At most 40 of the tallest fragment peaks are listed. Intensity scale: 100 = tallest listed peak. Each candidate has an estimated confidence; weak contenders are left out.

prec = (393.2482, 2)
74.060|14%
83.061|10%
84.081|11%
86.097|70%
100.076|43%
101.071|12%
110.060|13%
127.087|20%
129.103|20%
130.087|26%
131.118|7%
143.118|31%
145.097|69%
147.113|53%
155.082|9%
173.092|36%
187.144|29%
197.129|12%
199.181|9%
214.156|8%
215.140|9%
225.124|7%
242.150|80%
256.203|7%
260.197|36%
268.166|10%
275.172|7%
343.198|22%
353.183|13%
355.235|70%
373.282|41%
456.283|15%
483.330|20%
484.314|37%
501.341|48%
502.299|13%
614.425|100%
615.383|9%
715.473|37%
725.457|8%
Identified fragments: 84.08 -> K-NH3 immonium | 86.10 -> L/I immonium | 129.10 -> y1-H2O | 130.09 -> y1-NH3 | 143.12 -> a1 | 147.11 -> y1 | 214.16 -> a2 | 225.12 -> b2-NH3 | 242.15 -> b2 | 260.20 -> y2 | 373.28 -> y3 | 615.38 -> y6
Proposed peptides:
- (+42.01)-KANGLLK - 0.99
Elemental formula: C35H64N10O10
Monoisotopic mass: 784.4807 Da
Explained intensity: 36%
Cleavages seen: 5 of 6
Precursor neutral mass: 784.482 Da
Order not fixed by the main ion series: N3-G4

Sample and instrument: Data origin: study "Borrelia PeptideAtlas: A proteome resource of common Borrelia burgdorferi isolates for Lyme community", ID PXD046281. The biological source of the sample is Borreliella burgdorferi.